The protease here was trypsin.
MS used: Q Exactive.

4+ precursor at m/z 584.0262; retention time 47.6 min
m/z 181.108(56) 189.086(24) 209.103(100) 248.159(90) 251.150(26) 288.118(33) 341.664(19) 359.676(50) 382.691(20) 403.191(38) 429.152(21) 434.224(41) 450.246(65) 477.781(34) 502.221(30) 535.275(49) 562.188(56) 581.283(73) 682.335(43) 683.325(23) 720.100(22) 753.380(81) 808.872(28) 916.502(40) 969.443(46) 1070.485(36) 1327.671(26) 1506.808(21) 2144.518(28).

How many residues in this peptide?
A total of 23 residues.

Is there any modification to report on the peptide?
No.

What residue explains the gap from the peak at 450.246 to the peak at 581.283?
The observed gap, 131.037, agrees with the residue mass of methionine (M), 131.040.

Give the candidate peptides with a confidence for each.
HAAAVMHSESGGKTSEAFTGETK, 99%

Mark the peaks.
a2: 181.108
internal TS: 189.086
b2: 209.103
y2: 248.159
internal SEA: 288.118
b7^2: 359.676
b8^2: 403.191
y4: 434.224
b5: 450.246
b10-H2O^2: 502.221
y5: 535.275
b6: 581.283
y6: 682.335
y7: 753.380
y9: 969.443
y10: 1070.485

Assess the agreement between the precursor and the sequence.
Theory gives m/z 584.0261; the error is then +0.1 ppm.

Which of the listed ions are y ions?
y2, y4, y5, y6, y7, y9 and y10.